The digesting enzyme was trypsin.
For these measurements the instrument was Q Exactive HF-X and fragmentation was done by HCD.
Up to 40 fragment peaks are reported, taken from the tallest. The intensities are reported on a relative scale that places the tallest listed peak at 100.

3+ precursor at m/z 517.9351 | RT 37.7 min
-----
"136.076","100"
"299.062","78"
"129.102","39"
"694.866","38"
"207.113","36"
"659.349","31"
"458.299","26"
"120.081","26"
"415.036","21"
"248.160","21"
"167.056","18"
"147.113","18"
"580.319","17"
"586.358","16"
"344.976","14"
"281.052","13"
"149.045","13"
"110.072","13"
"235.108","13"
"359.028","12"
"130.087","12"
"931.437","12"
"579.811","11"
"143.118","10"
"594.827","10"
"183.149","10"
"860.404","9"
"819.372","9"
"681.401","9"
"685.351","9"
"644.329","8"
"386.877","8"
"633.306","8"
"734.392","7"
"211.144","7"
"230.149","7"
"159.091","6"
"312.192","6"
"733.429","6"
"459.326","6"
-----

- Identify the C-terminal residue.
  K, that is, lysine.

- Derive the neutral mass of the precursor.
  The expression (m/z − 1.00728) × 3 evaluates to 1550.783 Da.

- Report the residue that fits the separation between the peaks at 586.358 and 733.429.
  The observed gap, 147.071, agrees with the residue mass of phenylalanine (F), 147.068.

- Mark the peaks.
  y1 +K 147.113, y2 +T 248.160, y4 +PL 458.299, y6 +GA 586.358, y7 +F 733.429, y11^2 594.827, y12^2 +E 659.349, y13^2 +A 694.866, b2 +YA 235.108, b7 819.372, y1-H2O 129.102, y1-NH3 130.087, y2-H2O 230.149, a2 207.113, internal PL-CO 183.149, internal PL 211.144, internal PLT 312.192, immonium F 120.081, immonium Y 136.076

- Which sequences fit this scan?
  {"YAENRNAFGAPLTK": 0.99}

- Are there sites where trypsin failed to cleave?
  It contains 1, located after R5.

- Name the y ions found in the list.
  y1, y2, y4, y6, y7, y11, y12 and y13.

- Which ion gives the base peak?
  That peak, m/z 136.076, is immonium Y: the immonium ion of tyrosine.

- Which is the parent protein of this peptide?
  Short-chain specific acyl-CoA dehydrogenase, mitochondrial (Acads, Q07417), residues 293 to 306.